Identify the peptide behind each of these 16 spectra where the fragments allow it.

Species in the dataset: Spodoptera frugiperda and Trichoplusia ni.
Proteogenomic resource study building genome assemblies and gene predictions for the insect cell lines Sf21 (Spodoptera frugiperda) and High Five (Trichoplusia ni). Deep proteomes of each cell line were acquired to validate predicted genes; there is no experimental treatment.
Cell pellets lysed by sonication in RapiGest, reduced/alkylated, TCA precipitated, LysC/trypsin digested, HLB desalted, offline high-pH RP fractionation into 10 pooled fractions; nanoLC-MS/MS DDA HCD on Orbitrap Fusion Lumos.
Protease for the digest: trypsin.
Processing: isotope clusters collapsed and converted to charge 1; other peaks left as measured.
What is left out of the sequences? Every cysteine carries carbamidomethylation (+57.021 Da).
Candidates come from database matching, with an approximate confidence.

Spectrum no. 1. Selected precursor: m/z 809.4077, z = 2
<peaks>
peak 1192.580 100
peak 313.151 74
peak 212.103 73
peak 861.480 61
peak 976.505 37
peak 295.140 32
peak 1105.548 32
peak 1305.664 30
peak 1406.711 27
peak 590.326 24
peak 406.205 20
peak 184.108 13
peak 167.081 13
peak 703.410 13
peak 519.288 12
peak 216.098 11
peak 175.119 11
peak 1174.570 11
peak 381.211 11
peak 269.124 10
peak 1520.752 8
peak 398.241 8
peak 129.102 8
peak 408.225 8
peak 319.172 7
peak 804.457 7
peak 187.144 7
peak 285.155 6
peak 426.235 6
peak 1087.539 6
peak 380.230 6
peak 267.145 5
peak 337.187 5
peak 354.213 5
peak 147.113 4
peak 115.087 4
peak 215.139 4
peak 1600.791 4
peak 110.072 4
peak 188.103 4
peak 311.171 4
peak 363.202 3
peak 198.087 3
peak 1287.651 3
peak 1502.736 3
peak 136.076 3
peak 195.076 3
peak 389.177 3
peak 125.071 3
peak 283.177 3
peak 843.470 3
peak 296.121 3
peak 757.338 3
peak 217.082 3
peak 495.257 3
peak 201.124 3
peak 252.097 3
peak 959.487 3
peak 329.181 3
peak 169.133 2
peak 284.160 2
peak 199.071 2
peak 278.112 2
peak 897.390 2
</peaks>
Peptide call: PNTLSEDGTIALSGSR, probability 0.99
Fragment assignments:
ion	m/z
y1	175.119
a2	184.108
TL-CO internal	187.144
NT-CO internal	188.103
b2-NH3	195.076
NT-H2O internal	198.087
SE-H2O internal	199.071
LS internal	201.124
b2	212.103
TL internal	215.139
NT internal	216.098
SE internal	217.082
a3	285.155
b3-H2O	295.140
b3-NH3	296.121
NTL-H2O internal	311.171
b3	313.151
y3	319.172
NTL internal	329.181
y4-NH3	389.177
a4	398.241
y4	406.205
b4-H2O	408.225
b4	426.235
b5-H2O	495.257
y5	519.288
y6	590.326
y7	703.410
b7	757.338
y8	804.457
y9-H2O	843.470
y9	861.480
b9-H2O	897.390
y10-NH3	959.487
y10	976.505
y11-H2O	1087.539
y11	1105.548
y12-H2O	1174.570
y12	1192.580
y13-H2O	1287.651
y13	1305.664
y14	1406.711
y15-H2O	1502.736
y15	1520.752

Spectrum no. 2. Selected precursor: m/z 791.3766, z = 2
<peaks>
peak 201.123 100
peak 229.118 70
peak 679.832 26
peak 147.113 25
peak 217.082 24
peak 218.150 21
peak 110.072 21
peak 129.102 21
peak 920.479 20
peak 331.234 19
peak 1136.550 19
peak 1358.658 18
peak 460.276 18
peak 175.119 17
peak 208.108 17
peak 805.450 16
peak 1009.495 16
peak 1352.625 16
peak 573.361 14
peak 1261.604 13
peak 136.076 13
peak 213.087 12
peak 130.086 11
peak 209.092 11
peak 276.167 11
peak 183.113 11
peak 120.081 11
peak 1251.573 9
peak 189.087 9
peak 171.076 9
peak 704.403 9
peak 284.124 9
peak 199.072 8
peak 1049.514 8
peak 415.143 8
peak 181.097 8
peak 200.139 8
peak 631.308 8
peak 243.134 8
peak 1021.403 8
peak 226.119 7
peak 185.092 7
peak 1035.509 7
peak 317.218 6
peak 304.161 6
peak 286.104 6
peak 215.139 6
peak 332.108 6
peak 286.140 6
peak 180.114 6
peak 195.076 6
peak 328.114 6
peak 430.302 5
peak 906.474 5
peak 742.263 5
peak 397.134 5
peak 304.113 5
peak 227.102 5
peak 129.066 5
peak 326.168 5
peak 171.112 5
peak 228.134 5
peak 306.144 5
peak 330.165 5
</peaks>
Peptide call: VETDSEDTMLELAK isolated at M+1, probability 0.99
Fragment assignments:
ion	m/z
y1-H2O	129.102
y1-NH3	130.086
y1	147.113
TD-CO internal	189.087
TD-H2O internal	199.072
y2-H2O	200.139
a2	201.123
LE-CO internal	215.139
TD internal	217.082
y2	218.150
b2	229.118
LE internal	243.134
TDS-H2O internal	286.104
TDS internal	304.113
b3	330.165
y3	331.234
DSE internal	332.108
y4	460.276
y5	573.361
y6	704.403
y7	805.450
y8	920.479
y9	1049.514
y10	1136.550
y11	1251.573
y12	1352.625

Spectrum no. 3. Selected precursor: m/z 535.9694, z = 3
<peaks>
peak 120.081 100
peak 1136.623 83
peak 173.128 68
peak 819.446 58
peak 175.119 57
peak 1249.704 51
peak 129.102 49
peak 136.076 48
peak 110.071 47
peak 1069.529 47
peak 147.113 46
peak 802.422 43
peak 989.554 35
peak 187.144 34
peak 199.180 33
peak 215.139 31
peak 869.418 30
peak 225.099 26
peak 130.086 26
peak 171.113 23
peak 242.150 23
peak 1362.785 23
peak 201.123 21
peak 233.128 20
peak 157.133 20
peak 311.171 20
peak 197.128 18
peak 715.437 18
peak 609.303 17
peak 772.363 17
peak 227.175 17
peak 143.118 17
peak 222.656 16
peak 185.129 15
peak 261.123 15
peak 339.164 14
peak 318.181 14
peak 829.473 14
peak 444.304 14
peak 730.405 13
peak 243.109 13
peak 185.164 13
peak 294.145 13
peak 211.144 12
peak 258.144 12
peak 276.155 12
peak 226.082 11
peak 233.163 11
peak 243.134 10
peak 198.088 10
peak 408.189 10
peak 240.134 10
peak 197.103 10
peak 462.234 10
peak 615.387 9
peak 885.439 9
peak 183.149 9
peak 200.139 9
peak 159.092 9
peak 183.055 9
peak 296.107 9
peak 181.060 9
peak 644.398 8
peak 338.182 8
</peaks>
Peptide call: QNILFGLPYDRIR isolated at M+1, probability 0.99
Fragment assignments:
ion	m/z
F immonium	120.081
Y immonium	136.076
GL-CO internal	143.118
GL internal	171.113
y1	175.119
LP-CO internal	183.149
IL-CO internal	199.180
LP internal	211.144
y3++	222.656
b2-H2O	225.099
b2-NH3	226.082
IL internal	227.175
PY-CO internal	233.128
b2	243.109
PY internal	261.123
LFG internal	318.181
b3-H2O	338.182
b3-NH3	339.164
y3	444.304
y12-NH3++	730.405
y6-NH3	802.422
y6	819.446
y8	989.554
y9	1136.623
y10	1249.704
y11	1362.785

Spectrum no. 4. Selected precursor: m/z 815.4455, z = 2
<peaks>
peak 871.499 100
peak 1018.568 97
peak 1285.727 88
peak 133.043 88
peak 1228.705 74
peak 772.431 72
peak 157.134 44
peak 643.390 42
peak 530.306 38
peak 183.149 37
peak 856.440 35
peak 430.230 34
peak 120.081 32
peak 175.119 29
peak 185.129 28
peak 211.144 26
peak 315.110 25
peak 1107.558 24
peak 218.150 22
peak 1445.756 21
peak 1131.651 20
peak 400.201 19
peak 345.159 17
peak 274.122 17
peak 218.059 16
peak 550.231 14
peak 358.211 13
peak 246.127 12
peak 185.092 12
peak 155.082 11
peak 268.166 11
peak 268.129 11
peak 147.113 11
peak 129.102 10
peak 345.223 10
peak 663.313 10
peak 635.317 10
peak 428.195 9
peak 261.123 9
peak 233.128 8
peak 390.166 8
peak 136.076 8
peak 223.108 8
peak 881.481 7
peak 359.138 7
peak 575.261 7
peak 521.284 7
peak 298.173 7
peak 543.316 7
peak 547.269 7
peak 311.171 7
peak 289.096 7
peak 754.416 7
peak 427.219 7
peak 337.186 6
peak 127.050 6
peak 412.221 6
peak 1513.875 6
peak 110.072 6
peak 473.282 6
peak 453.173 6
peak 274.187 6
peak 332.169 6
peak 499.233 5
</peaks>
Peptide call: ALCGPLFVELGQAVR, probability 0.99
Fragment assignments:
ion	m/z
F immonium	120.081
C(cam) immonium	133.043
GP internal	155.082
a2	157.134
y1	175.119
PL-CO internal	183.149
b2	185.129
PL internal	211.144
CG internal	218.059
LC-CO internal	246.127
GPL internal	268.166
LC internal	274.122
y2	274.187
CGP internal	315.110
b3	345.159
y3	345.223
PLF internal	358.211
LCGP internal	428.195
y4	473.282
b5	499.233
y5	530.306
y6	643.390
y7-H2O	754.416
y7	772.431
y8	871.499
y9	1018.568
y10	1131.651
y11	1228.705
y12	1285.727
y13	1445.756

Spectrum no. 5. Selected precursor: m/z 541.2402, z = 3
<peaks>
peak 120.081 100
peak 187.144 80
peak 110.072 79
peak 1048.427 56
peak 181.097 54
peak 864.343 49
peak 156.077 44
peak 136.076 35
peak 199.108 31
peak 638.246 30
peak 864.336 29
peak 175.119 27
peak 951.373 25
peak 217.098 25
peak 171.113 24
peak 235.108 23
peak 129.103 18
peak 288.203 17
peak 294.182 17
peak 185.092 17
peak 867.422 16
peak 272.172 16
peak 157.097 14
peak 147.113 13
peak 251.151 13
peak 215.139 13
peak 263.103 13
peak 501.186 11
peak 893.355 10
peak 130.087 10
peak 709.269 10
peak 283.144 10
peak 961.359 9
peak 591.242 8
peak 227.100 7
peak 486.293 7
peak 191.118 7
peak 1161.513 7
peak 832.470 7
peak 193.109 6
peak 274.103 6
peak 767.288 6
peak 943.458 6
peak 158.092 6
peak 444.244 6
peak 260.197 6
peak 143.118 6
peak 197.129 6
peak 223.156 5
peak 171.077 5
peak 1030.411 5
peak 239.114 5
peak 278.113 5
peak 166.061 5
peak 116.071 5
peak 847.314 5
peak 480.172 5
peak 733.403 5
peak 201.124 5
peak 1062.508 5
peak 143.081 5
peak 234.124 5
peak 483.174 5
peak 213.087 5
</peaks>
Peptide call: FDPTLPSPEHCNAH, probability 0.99
Fragment assignments:
ion	m/z
H immonium	110.072
F immonium	120.081
y1	156.077
PS-CO internal	157.097
PT-CO internal	171.113
PT-H2O internal	181.097
PS internal	185.092
TL-CO internal	187.144
TL-H2O internal	197.129
PT internal	199.108
DP internal	213.087
TL internal	215.139
a2	235.108
b2	263.103
y4-H2O	483.174
y4	501.186
y5	638.246
PEHCNA internal	709.269
y6	767.288
y7-NH3	847.314
y7	864.343
y8	951.373
y9-H2O	1030.411
y9	1048.427
y10	1161.513

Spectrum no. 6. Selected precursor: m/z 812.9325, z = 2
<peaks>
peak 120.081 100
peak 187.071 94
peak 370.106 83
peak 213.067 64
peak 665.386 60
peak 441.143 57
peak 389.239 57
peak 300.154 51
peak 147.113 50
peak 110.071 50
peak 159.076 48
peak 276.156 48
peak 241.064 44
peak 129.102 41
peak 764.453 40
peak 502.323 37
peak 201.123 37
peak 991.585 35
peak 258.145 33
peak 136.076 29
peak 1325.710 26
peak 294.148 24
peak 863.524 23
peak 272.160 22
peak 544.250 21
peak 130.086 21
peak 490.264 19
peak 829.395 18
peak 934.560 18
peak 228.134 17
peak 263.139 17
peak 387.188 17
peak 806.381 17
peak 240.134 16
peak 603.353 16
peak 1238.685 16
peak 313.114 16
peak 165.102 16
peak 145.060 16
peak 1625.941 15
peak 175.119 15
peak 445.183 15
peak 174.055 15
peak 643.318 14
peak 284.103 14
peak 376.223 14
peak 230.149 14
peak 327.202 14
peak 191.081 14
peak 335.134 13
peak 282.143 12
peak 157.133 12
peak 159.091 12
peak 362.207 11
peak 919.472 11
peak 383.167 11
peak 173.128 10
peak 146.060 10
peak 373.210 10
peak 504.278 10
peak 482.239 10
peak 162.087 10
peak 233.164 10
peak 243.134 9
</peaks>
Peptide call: DAISGW(+3.99)GAVVYIIEK, probability 0.90
Fragment assignments:
ion	m/z
y1-H2O	129.102
y1-NH3	130.086
Y immonium	136.076
SG internal	145.060
y1	147.113
a2	159.076
W immonium	159.091
IS-CO internal	173.128
b2	187.071
IS internal	201.123
GAV internal	228.134
IE internal	243.134
y2-H2O	258.145
VY internal	263.139
a3	272.160
y2	276.156
b3-H2O	282.143
b3	300.154
GAVV internal	327.202
SGW(+3.99) internal	335.134
VVY internal	362.207
VYI internal	376.223
b4	387.188
y3	389.239
y4	502.323
y5	665.386
y6	764.453
y7	863.524
y8	934.560
y9	991.585
y11	1238.685
y12	1325.710

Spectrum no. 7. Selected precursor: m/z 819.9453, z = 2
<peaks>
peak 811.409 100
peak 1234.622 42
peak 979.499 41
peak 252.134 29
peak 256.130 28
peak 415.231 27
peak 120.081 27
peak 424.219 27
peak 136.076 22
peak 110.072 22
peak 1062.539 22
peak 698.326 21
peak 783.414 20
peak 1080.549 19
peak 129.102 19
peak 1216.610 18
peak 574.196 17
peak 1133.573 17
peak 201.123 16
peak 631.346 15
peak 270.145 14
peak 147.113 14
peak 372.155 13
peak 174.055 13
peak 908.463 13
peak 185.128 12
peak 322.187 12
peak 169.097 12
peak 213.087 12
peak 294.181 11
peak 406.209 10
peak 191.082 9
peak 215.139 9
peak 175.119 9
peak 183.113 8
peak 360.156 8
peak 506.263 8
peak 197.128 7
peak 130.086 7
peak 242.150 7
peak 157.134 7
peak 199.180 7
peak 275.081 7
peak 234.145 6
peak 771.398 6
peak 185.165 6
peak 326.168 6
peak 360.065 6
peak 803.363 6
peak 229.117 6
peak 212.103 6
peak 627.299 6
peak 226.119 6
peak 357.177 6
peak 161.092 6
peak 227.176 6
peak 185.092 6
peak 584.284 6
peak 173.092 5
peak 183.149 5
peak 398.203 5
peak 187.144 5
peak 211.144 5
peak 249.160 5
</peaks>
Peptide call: ALHFDGGLPATATLLAA, probability 0.99
Fragment assignments:
ion	m/z
H immonium	110.072
F immonium	120.081
a2	157.134
y2	161.092
PA internal	169.097
AT internal	173.092
LP-CO internal	183.149
b2	185.128
TL-CO internal	187.144
TL-H2O internal	197.128
LL-CO internal	199.180
LP internal	211.144
TL internal	215.139
LL internal	227.176
PAT-H2O internal	252.134
PAT internal	270.145
b3	322.187
b8++	406.209
b5	584.284
b7	698.326
a8	783.414
b8	811.409
b9	908.463
b10	979.499
b11-H2O	1062.539
b11	1080.549
b12-H2O	1133.573
b13-H2O	1234.622

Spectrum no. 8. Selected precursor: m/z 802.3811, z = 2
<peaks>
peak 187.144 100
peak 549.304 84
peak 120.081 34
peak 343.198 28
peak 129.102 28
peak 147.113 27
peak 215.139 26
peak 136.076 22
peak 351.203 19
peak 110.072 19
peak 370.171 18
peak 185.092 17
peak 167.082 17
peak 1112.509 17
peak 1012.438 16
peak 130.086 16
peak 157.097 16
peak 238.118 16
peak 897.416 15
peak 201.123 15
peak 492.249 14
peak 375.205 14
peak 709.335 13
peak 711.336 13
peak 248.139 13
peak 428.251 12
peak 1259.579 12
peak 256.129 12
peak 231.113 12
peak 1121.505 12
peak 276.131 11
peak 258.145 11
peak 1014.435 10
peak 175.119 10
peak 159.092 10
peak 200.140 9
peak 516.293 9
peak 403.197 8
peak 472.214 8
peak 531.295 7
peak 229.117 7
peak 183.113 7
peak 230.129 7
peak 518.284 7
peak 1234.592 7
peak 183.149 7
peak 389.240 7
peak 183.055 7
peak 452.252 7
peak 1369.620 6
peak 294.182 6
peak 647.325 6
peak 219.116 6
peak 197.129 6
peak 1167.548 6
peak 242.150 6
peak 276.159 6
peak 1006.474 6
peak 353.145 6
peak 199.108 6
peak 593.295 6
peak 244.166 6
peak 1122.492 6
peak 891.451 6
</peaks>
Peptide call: PSANIDDMLEEIEK, probability 0.99
Fragment assignments:
ion	m/z
y1-H2O	129.102
y1-NH3	130.086
y1	147.113
a2	157.097
b2-H2O	167.082
b2	185.092
b3-H2O	238.118
b3	256.129
y2-H2O	258.145
y2	276.159
b4-NH3	353.145
b4	370.171
y3	389.240
y4	518.284
y5	647.325
y7	891.451
y8	1006.474
y9	1121.505
y10	1234.592

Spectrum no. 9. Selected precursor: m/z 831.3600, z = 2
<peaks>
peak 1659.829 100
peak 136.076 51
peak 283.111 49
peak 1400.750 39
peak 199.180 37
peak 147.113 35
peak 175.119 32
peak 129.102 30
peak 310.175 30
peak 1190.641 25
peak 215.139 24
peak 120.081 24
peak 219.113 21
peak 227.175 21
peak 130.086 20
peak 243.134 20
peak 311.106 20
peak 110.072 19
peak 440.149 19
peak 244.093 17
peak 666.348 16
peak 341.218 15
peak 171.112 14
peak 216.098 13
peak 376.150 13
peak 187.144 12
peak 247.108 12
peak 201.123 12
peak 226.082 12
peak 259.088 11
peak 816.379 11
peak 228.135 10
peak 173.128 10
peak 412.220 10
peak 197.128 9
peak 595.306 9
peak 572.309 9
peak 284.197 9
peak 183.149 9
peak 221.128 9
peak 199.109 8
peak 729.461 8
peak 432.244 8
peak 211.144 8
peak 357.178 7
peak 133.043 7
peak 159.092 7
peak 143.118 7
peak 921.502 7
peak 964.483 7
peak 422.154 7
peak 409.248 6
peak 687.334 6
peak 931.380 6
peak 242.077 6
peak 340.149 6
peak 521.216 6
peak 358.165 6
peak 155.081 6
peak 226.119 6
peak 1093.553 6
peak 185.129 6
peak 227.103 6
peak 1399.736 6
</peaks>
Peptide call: M(+15.99)YEEYLEDYVYK isolated at M+1, probability 0.99
Fragment assignments:
ion	m/z
y1-H2O	129.102
y1-NH3	130.086
Y immonium	136.076
y1	147.113
b2-CH4SO	247.108
a2	283.111
y2	310.175
b2	311.106
b3-CH4SO	376.150
y3	409.248
YEE internal	422.154
b3	440.149
y4	572.309
y5	687.334
y6	816.379

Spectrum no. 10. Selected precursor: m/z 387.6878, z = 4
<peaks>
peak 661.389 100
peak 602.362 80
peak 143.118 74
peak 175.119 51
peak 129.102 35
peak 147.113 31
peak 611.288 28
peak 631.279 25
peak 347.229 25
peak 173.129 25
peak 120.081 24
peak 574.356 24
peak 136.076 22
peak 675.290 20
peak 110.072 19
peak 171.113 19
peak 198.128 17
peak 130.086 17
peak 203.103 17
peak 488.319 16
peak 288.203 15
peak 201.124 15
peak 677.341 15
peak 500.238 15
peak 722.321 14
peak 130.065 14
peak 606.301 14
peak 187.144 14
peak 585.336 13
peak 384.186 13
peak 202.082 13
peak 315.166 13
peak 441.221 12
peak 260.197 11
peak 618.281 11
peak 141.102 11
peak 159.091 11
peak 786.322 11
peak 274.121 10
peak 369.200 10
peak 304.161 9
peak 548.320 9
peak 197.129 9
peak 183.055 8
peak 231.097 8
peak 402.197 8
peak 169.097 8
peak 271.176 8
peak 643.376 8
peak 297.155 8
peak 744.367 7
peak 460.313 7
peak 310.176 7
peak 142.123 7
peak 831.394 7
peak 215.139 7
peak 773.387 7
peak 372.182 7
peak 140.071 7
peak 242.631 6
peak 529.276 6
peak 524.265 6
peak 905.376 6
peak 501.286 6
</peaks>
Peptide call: KVDWLTESM(+15.99)HER isolated at M+1, probability 0.75
Fragment assignments:
ion	m/z
H immonium	110.072
W immonium	159.091
y1	175.119
y2	304.161
y3	441.221
b4	529.276
y5-CH4SO	611.288
y5	675.290
y6-H2O	786.322
y7	905.376

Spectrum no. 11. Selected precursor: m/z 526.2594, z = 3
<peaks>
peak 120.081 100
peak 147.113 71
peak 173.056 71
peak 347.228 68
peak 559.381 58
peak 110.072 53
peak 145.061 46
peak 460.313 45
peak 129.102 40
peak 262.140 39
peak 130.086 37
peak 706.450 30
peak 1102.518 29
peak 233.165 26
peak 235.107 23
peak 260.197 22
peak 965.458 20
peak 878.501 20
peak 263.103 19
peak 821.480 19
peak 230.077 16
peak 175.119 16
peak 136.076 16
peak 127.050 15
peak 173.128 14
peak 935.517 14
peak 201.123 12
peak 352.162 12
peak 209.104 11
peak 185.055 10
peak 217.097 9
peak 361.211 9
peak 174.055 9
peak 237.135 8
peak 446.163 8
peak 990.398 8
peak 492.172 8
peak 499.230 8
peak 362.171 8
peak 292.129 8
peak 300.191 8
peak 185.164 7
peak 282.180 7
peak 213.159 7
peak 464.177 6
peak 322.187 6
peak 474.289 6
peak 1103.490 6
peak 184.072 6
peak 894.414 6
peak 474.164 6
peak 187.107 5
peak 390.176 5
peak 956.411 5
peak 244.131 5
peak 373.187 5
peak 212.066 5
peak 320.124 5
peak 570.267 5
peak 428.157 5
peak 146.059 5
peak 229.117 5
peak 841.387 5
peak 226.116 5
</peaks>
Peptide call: LFDVHAW(+3.99)DDLVDK, probability 0.85
Fragment assignments:
ion	m/z
H immonium	110.072
F immonium	120.081
y1-H2O	129.102
y1-NH3	130.086
y1	147.113
a2	233.165
y2-H2O	244.131
y2	262.140
DVH internal	352.162
y3	361.211
FDV internal	362.171
y4	474.289
AW(+3.99)DD internal	492.172
FDVH internal	499.230
y7	894.414
y8	965.458
y9	1102.518
b9	1103.490

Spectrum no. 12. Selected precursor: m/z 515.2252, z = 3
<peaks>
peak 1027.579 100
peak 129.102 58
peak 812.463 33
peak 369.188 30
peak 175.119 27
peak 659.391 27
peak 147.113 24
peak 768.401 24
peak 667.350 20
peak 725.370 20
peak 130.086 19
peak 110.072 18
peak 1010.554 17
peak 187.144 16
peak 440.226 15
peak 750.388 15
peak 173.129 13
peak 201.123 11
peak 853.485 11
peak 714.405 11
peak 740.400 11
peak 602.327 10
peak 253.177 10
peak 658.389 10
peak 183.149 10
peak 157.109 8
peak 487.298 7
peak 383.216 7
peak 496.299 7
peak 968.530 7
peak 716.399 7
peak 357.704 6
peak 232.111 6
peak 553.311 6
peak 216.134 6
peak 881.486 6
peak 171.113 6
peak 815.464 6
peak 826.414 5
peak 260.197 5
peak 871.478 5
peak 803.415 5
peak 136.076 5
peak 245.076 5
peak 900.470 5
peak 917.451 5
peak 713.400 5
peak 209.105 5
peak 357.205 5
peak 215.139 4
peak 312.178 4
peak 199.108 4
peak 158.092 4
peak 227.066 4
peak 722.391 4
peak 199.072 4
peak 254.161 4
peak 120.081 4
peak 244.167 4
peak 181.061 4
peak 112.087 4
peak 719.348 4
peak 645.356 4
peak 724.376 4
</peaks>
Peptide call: EDAGDETTGGDIAHR, probability 0.90
Fragment assignments:
ion	m/z
H immonium	110.072
R-NH3 immonium	112.087
y1-H2O	157.109
y1-NH3	158.092
y1	175.119
b2-H2O	227.066
b2	245.076
y2	312.178
y3	383.216
y4	496.299
y7	725.370
y8	826.414

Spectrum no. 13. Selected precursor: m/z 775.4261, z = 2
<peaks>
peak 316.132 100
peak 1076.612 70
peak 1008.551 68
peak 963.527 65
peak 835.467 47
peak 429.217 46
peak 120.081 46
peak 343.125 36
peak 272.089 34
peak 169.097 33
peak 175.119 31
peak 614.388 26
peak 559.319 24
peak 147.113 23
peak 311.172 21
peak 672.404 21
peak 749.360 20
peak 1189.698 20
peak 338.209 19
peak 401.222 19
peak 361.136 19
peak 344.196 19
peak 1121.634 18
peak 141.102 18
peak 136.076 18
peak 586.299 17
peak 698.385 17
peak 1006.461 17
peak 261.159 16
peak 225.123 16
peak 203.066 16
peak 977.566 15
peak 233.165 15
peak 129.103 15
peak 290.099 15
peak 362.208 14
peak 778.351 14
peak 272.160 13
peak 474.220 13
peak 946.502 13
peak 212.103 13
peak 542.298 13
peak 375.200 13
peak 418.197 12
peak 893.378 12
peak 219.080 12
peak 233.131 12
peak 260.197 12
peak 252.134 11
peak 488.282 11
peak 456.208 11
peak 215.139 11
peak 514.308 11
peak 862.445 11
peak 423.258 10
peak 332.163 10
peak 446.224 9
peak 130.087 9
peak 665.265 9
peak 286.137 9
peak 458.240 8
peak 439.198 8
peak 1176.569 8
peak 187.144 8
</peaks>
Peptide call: PAM(+15.99)ILPNVFQYIK, probability 0.99
Fragment assignments:
ion	m/z
F immonium	120.081
y1-H2O	129.103
y1-NH3	130.087
Y immonium	136.076
a2	141.102
y1	147.113
b2	169.097
b3-CH4SO	252.134
y2	260.197
PNV internal	311.172
b3	316.132
AM(+15.99)I internal	332.163
VFQ internal	375.200
a4	401.222
y3	423.258
b4	429.217
FQY internal	439.198
PNVF internal	458.240
a5	514.308
b5	542.298
PNVFQ internal	586.299
y5	698.385
PNVFQY internal	749.360
y8	1008.551
y9	1121.634

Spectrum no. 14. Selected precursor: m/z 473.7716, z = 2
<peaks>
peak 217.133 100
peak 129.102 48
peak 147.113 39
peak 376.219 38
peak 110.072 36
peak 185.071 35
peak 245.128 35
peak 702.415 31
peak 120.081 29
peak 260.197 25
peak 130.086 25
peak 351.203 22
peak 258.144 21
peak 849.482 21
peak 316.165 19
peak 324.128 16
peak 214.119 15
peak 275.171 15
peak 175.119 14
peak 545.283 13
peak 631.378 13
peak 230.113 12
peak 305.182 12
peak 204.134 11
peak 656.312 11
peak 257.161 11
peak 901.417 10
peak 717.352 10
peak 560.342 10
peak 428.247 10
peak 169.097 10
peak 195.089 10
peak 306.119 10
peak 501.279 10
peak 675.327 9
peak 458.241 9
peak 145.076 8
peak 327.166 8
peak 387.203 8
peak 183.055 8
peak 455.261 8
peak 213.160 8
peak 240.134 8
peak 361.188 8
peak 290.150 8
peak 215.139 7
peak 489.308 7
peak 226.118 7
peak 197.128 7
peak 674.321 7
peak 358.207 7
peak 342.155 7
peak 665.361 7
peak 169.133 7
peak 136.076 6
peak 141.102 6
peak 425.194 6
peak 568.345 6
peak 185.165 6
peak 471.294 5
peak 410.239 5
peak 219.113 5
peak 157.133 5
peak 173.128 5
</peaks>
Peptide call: PFAAALTQK, probability 0.99
Fragment assignments:
ion	m/z
F immonium	120.081
y1-H2O	129.102
y1-NH3	130.086
y1	147.113
LT-H2O internal	197.128
AAA internal	214.119
LT internal	215.139
a2	217.133
FA internal	219.113
TQ internal	230.113
b2	245.128
y2-H2O	257.161
y2-NH3	258.144
y2	275.171
FAA internal	290.150
b3	316.165
y3-H2O	358.207
FAAA internal	361.188
y3	376.219
b4	387.203
b5	458.241
y4-H2O	471.294
y4	489.308
y5	560.342
y6	631.378
y7	702.415
y8	849.482

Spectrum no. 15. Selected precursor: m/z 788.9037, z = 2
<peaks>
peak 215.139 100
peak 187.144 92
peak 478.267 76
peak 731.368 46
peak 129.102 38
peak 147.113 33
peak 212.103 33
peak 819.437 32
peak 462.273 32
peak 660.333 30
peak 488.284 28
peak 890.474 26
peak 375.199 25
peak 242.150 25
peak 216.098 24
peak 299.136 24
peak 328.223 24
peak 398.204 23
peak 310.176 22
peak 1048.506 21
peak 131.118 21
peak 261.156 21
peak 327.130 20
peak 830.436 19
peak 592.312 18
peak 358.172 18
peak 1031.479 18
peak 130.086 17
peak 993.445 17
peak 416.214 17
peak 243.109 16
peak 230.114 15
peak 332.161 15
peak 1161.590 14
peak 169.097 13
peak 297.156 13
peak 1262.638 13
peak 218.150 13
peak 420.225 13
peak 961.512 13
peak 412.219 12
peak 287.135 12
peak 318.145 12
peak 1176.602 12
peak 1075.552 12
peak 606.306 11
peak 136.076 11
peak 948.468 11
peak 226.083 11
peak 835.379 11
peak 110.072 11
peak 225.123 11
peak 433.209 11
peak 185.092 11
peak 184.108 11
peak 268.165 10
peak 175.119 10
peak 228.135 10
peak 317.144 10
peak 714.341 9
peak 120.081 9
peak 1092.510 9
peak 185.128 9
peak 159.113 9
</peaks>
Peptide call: VSQTIW(+31.99)VAGDLNNK, probability 0.90
Fragment assignments:
ion	m/z
y1-H2O	129.102
y1-NH3	130.086
y1	147.113
a2	159.113
b2-H2O	169.097
VAG internal	228.135
y2	261.156
b3-H2O	297.156
SQT-H2O internal	299.136
SQT internal	317.144
y3-NH3	358.172
y3	375.199
b4-H2O	398.204
b4	416.214
TIW(+31.99) internal	433.209
y4	488.284
y6	660.333
y7-NH3	714.341
y7	731.368
y8	830.436
y9-NH3	1031.479
y9	1048.506
y10	1161.590
y11	1262.638

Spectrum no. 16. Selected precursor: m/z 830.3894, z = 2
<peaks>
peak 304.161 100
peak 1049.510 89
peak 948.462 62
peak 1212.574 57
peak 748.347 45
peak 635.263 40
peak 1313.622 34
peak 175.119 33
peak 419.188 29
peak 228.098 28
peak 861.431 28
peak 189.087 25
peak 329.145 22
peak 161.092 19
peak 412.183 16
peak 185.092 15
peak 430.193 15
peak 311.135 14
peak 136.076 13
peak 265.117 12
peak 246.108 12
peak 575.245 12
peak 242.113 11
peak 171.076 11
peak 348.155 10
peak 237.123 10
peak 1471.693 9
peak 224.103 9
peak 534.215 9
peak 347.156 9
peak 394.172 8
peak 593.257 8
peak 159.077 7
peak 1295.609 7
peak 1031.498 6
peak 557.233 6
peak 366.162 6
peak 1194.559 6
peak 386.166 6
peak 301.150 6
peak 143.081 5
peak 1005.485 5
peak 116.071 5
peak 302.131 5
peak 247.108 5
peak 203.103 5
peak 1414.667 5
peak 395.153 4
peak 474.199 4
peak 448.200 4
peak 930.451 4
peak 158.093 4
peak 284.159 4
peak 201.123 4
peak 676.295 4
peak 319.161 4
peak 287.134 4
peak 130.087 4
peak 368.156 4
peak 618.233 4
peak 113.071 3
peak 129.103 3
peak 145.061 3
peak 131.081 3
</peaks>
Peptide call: TSGTTYTSLITDDER, probability 0.99
Fragment assignments:
ion	m/z
GT-CO internal	131.081
Y immonium	136.076
SG internal	145.061
y1-NH3	158.093
GT internal	159.077
a2	161.092
b2-H2O	171.076
y1	175.119
TT-H2O internal	185.092
b2	189.087
SL internal	201.123
TT internal	203.103
b3-H2O	228.098
TY-CO internal	237.123
b3	246.108
TY-H2O internal	247.108
TY internal	265.117
y2-NH3	287.134
y2	304.161
a4	319.161
b4-H2O	329.145
b4	347.156
y3	419.188
b5-H2O	430.193
b5	448.200
y4	534.215
b6-H2O	593.257
y5-NH3	618.233
y5	635.263
y6	748.347
y7	861.431
y8-H2O	930.451
y8	948.462
y9-H2O	1031.498
y9	1049.510
y10-H2O	1194.559
y10	1212.574
y11-H2O	1295.609
y11	1313.622
y12	1414.667
y13	1471.693